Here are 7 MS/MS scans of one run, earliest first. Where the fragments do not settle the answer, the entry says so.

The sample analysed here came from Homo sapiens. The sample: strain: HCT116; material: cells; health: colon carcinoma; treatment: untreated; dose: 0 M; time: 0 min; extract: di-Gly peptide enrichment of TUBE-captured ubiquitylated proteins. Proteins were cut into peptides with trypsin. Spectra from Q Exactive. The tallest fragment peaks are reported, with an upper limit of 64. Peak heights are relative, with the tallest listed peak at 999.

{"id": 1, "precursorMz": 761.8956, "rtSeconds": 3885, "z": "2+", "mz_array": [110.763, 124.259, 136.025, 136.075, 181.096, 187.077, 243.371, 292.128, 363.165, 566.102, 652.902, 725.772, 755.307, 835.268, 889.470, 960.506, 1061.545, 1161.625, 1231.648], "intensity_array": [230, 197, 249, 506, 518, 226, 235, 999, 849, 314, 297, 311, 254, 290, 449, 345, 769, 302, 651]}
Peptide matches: {"YQAVTATLEEK[GG]R": 0.90}
PTMs: a diglycine remnant of ubiquitin on K11
Calculated monoisotopic mass: 1521.7787 Da
Precursor neutral mass: 1521.777 Da
Ion assignments: 136.075 (imm Y), 292.128 (b2), 363.165 (b3), 889.470 (y6), 960.506 (y7), 1061.545 (y8), 1231.648 (y10)

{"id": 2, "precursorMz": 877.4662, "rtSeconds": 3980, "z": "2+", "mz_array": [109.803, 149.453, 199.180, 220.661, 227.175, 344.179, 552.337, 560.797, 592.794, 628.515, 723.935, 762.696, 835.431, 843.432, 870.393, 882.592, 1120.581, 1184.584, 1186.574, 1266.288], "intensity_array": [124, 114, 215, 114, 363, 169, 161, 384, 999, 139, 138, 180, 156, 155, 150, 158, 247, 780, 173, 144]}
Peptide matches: {"ILLTEPPM[Oxidation]NPTK[GG]NR": 0.60}
Precursor neutral mass: 1752.918 Da
Ion assignments: 199.180 (a2), 227.175 (b2), 344.179 (internal LTE), 552.337 (b5-H2O), 560.797 (y9-CH4SO^2+), 592.794 (y9^2+), 843.432 (y6), 1120.581 (y9-CH4SO), 1184.584 (y9)

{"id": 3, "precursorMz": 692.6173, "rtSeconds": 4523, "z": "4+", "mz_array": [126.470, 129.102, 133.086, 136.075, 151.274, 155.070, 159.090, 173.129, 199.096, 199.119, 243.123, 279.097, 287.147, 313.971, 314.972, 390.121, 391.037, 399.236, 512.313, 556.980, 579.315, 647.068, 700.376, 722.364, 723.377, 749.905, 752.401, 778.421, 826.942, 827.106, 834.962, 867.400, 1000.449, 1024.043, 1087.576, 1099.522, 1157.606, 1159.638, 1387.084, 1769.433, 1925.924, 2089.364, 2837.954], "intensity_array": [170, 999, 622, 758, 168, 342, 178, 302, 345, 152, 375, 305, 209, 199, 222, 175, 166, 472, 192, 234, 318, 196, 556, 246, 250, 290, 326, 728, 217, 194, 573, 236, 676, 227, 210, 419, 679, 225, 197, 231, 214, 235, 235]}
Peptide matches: {"VKETTYYDVLGVK[GG]PNATQEELKK": 0.90}
PTMs: a diglycine remnant of ubiquitin on K13
Calculated monoisotopic mass: 2766.4440 Da
Protein: DnaJ homolog subfamily A member 1 (DNAJA1, P31689)
Precursor neutral mass: 2766.440 Da
Ion assignments: 129.102 (y1-H2O), 136.075 (imm Y), 512.313 (internal LGVK[GG]), 556.980 (y14^3+), 579.315 (y10^2+), 700.376 (y11^2+), 722.364 (b6), 749.905 (y12^2+), 778.421 (y13^2+), 834.962 (y14^2+), 1000.449 (b8), 1099.522 (b9), 1157.606 (y10)

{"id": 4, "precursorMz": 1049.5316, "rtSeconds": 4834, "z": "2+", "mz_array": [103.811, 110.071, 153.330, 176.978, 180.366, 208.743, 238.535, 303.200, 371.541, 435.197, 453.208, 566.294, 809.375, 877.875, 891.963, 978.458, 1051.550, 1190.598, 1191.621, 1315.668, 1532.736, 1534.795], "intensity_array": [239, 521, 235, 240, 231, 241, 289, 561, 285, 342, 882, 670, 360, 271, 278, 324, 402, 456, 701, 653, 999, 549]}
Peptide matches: {"DLSHIGDAVVISC[Carbamidomethyl]AK[GG]DGVK": 0.85}
PTMs: carbamidomethylation on C13 and a diglycine remnant of ubiquitin on K15
Calculated monoisotopic mass: 2097.0525 Da
Protein: Proliferating cell nuclear antigen (PCNA, P12004)
Precursor neutral mass: 2097.049 Da
Ion assignments: 110.071 (imm H), 303.200 (y3), 435.197 (b4-H2O), 453.208 (b4), 566.294 (b5), 809.375 (b8), 891.963 (y16^2+), 978.458 (y8), 1190.598 (y10)

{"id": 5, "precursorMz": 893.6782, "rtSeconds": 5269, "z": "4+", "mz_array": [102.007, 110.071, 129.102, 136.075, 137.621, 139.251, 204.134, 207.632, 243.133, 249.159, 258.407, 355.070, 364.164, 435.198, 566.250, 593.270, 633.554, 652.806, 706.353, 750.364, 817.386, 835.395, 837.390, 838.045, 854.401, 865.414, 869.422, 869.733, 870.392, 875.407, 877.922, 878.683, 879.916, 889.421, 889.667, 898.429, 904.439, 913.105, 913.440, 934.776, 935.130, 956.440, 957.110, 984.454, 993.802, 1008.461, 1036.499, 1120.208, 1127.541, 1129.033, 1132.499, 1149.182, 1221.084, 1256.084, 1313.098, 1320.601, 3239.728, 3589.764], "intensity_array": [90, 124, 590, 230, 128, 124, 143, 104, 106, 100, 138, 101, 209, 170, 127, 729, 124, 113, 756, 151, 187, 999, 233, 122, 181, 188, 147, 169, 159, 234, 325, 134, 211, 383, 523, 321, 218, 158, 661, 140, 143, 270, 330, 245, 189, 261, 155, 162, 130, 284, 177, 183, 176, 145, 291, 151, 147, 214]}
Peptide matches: {"KSEIEYYAM[Oxidation]LAK[GG]TGVHHYSGNNIELGTAC[Carbamidomethyl]GK": 0.90}
PTMs: oxidation on M9, a diglycine remnant of ubiquitin on K12 and carbamidomethylation on C29
Calculated monoisotopic mass: 3570.6872 Da
Protein: Large ribosomal subunit protein eL30 (RPL30, P62888)
Precursor neutral mass: 3570.684 Da
Ion assignments: 110.071 (imm H), 129.102 (y1-H2O), 136.075 (imm Y), 204.134 (y2), 243.133 (internal EI), 364.164 (y3), 435.198 (y4), 566.250 (b9^2+), 593.270 (y6), 706.353 (y7), 750.364 (b6), 817.386 (y8-H2O), 835.395 (y8), 837.390 (b21^3+), 870.392 (y16-H2O^2+), 875.407 (b22^3+), 889.421 (p-NH3^4+), 889.667 (p-NH3^4+ isotope), 913.105 (b23^3+), 913.440 (b7), 984.454 (b8), 993.802 (b25^3+), 1036.499 (b17-NH3^2+), 1129.033 (y20^2+), 1221.084 (y22^2+), 1320.601 (y13)

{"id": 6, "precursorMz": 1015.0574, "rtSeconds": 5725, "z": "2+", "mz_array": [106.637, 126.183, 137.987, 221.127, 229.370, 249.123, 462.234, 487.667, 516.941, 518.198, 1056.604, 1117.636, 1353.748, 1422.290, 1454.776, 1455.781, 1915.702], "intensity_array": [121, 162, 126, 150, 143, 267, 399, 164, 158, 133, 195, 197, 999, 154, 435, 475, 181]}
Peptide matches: {"TFVNITPAEVGVLVGK[GG]DR": 0.90}
PTMs: a diglycine remnant of ubiquitin on K16
Calculated monoisotopic mass: 2028.1004 Da
Protein: Profilin-1 (PFN1, P07737)
Precursor neutral mass: 2028.100 Da
Ion assignments: 221.127 (a2), 249.123 (b2), 462.234 (b4), 1353.748 (y12)

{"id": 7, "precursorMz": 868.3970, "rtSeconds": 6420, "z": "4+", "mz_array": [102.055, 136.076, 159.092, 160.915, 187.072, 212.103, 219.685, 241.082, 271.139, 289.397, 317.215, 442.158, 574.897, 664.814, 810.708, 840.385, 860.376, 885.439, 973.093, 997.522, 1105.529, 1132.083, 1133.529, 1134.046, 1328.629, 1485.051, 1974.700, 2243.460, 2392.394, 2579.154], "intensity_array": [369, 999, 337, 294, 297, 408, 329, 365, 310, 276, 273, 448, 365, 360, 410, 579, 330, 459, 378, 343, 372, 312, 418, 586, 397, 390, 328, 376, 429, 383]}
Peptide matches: {"NPDDITQEEYGEFYK[GG]SLTNDWEDHLAVK": 0.60}
Precursor neutral mass: 3469.559 Da
Ion assignments: 102.055 (imm E), 136.076 (imm Y), 159.092 (imm W), 212.103 (b2), 317.215 (y3), 442.158 (b4), 885.439 (y14^2+), 997.522 (y8), 1133.529 (y18^2+)